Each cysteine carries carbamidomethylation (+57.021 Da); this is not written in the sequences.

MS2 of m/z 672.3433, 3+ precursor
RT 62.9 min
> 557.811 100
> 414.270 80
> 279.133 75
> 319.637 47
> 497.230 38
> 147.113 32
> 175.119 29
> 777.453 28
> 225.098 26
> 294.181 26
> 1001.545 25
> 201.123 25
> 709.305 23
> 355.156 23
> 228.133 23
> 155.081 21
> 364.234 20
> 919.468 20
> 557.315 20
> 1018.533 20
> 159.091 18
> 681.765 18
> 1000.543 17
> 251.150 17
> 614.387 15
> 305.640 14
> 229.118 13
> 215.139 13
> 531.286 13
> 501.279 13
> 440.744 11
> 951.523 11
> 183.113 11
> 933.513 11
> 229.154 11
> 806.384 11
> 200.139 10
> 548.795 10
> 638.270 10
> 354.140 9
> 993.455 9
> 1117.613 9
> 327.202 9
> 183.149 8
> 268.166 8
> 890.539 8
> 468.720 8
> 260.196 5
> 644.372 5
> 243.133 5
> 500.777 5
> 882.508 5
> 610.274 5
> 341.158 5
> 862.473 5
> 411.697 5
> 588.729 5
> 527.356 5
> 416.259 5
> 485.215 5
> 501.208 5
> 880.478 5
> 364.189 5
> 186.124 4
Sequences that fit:
1. SHEFHAINGMIYSLPGLK picked at isotope +1: probable
Molecular formula: C92H140N24O25S; Calculated monoisotopic mass: 2013.0142 Da; Matched intensity: 37%; Neutral mass: 2014.008 Da (M+1 peak)
Fragment matches: 414.270: y4 | 319.637: b5^2 | 497.230: b9^2 | 147.113: y1 | 777.453: y7 | 225.098: b2 | 709.305: b6 | 355.156: b6^2 | 614.387: y6 | 531.286: y10-NH3^2 | 638.270: b5 | 354.140: b3 | 993.455: b9 | 268.166: LPG internal | 890.539: y8 | 468.720: b8^2 | 260.196: y2 | 610.274: a5 | 411.697: b7^2 | 527.356: y5 | 485.215: EFHA internal | 501.208: b4 | 364.189: IYS internal

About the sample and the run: The sample was prepared from Homo sapiens. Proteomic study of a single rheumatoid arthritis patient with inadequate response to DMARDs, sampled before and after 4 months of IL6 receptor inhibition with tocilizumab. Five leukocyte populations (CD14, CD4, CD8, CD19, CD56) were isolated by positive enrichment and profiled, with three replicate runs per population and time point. Experimental condition: clinical group: rheumatoid arthritis; material: CD56+ NK cells; treatment: tocilizumab; time: 4 months; method: LC-MS/MS Q Exactive. The sample was digested using trypsin. How were the ions fragmented? By HCD.